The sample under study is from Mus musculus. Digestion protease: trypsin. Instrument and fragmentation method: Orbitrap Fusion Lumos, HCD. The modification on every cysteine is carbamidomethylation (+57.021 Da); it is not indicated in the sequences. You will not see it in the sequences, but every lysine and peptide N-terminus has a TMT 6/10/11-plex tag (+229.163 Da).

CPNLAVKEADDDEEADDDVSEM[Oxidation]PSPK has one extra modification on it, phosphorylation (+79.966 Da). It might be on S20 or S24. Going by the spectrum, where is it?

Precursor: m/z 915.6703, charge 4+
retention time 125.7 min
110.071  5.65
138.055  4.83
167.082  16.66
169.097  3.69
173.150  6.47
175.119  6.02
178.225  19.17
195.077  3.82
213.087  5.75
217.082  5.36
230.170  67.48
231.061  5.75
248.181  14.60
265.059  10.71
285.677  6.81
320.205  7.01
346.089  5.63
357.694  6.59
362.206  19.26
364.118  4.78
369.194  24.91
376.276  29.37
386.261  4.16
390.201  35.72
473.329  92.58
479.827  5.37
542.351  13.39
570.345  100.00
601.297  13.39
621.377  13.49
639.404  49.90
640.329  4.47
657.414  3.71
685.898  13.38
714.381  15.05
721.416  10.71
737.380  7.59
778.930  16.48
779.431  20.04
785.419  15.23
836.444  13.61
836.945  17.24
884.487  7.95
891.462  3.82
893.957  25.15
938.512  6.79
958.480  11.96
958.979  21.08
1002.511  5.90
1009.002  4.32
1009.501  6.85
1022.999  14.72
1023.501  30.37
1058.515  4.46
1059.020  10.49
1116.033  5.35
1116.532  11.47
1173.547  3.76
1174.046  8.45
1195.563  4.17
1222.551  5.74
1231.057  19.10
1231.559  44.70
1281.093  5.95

Modification at S24 explains y4²⁺ at 369.194, y3 at 640.329 and y4 at 737.380; modification at S20 does not. The modification lies on S24, hence CPNLAVKEADDDEEADDDVSEM[Oxidation]PS[Phospho]PK.

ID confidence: 0.99
Marked peaks: [(217.082, "internal SE"), (230.170, "intact tag"), (231.061, "internal DD"), (265.059, "internal PS[Phospho]"), (320.205, "y4-H3PO4²⁺"), (346.089, "internal DDD"), (362.206, "a1"), (364.118, "internal SEM[Oxidation]"), (369.194, "y4²⁺"), (376.276, "y1"), (390.201, "b1"), (473.329, "y2"), (542.351, "y3-H3PO4"), (601.297, "b3"), (621.377, "b7²⁺"), (639.404, "y4-H3PO4"), (640.329, "y3"), (657.414, "internal AVKE"), (685.898, "b8²⁺"), (714.381, "b4"), (721.416, "b9²⁺"), (737.380, "y4"), (778.930, "b10²⁺"), (779.431, "b10²⁺ M+1"), (785.419, "b5"), (836.444, "b11²⁺"), (836.945, "b11²⁺ M+1"), (884.487, "b6"), (893.957, "b12²⁺"), (958.480, "b13²⁺"), (958.979, "b13²⁺ M+1"), (1002.511, "y7-H3PO4"), (1022.999, "b14²⁺"), (1023.501, "b14²⁺ M+1"), (1058.515, "b15²⁺"), (1059.020, "b15²⁺ M+1"), (1116.033, "b16²⁺"), (1116.532, "b16²⁺ M+1"), (1173.547, "b17²⁺"), (1174.046, "b17²⁺ M+1"), (1222.551, "b18-NH3²⁺"), (1231.057, "b18²⁺"), (1231.559, "b18²⁺ M+1")]